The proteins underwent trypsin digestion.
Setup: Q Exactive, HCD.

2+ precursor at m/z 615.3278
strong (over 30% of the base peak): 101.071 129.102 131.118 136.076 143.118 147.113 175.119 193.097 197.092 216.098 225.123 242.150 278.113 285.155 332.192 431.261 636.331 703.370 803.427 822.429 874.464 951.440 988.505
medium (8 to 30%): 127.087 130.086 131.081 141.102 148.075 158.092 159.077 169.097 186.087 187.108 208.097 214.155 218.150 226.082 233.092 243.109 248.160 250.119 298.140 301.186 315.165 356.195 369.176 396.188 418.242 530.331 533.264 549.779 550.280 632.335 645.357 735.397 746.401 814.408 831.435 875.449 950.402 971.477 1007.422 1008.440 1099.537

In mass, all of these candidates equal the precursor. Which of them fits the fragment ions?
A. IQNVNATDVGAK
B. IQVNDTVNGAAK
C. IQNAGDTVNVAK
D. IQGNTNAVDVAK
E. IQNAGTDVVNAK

Chosen: E (IQNAGTDVVNAK). Matching b and y ions: 6 for A, 4 for B, 10 for C, 4 for D and 12 for E.

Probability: 99%
Marked peaks:
242.150 → b2
988.505 → y10
129.102 → y1-H2O
332.192 → y3
803.427 → y8
147.113 → y1
225.123 → b2-NH3
431.261 → y4
874.464 → y9
285.155 → VNA internal
101.071 → imm Q
530.331 → y5
218.150 → y2
356.195 → b3
971.477 → y10-NH3
243.109 → NAG internal
1099.537 → y11-NH3
550.280 → y11-H2O++ 13C
130.086 → y1-NH3
549.779 → y11-H2O++
746.401 → y7
645.357 → y6
214.155 → a2
315.165 → y3-NH3